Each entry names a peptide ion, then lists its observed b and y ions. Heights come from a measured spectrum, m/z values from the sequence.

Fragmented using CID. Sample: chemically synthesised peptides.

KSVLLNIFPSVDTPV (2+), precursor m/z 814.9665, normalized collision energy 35
316.187	40	y_3
428.287	20	b_4
431.214	20	y_4
541.371	120	b_5
599.863	10	b_11++
617.314	10	y_6
655.414	20	b_6
657.377	30	b_12++
707.901	430	b_13++
714.367	669	y_7
756.427	50	b_14++
768.498	579	b_7
861.435	529	y_8
915.566	829	b_8
974.519	30	y_9
1012.619	30	b_9
1088.562	100	y_10
1099.651	50	b_10
1198.719	230	b_11
1201.646	30	y_11
1313.746	120	b_12
1314.730	70	y_12
1414.794	999	b_13

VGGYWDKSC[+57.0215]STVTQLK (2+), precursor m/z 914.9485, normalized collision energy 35
377.182	34	b_4
388.255	68	y_3
447.211	34	b_8++
489.303	318	y_4
527.227	23	b_9++
563.261	125	b_5
570.743	11	b_10++
576.308	79	y_10++
588.372	102	y_5
621.266	34	b_11++
633.822	91	y_11++
670.801	57	b_12++
678.288	409	b_6
689.419	125	y_6
721.324	68	b_13++
726.861	307	y_12++
776.451	272	y_7
785.354	102	b_14++
806.383	261	b_7
808.393	204	y_13++
836.904	216	y_14++
841.896	170	b_15++
865.414	443	y_15++
893.415	329	b_8
936.482	250	y_8
1023.514	999	y_9
1053.446	114	b_9
1140.478	79	b_10
1151.609	681	y_10
1241.526	125	b_11
1266.636	556	y_11
1340.594	295	b_12
1441.642	125	b_13
1452.715	227	y_12
1569.700	159	b_14
1682.784	114	b_15

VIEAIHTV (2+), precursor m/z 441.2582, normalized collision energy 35
213.160	370	b_2
219.134	20	y_2
335.182	10	y_6++
342.202	90	b_3
356.193	70	y_3
382.719	40	b_7++
391.724	50	y_7++
413.239	90	b_4
469.277	80	y_4
526.324	40	b_5
540.314	150	y_5
663.382	20	b_6
669.357	999	y_6
764.430	20	b_7
782.441	30	y_7

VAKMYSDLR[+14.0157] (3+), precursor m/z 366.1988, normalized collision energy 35
171.113	50	b_2
189.135	20	y_1
215.628	20	b_4++
252.642	60	y_4++
297.159	60	b_5++
302.219	150	y_2
334.174	20	y_5++
340.675	40	b_6++
398.189	70	b_7++
399.694	10	y_6++
417.246	70	y_3
430.248	20	b_4
454.731	20	b_8++
463.742	420	y_7++
499.260	999	y_8++
504.278	90	y_4
593.312	20	b_5
667.341	20	y_5
798.381	20	y_6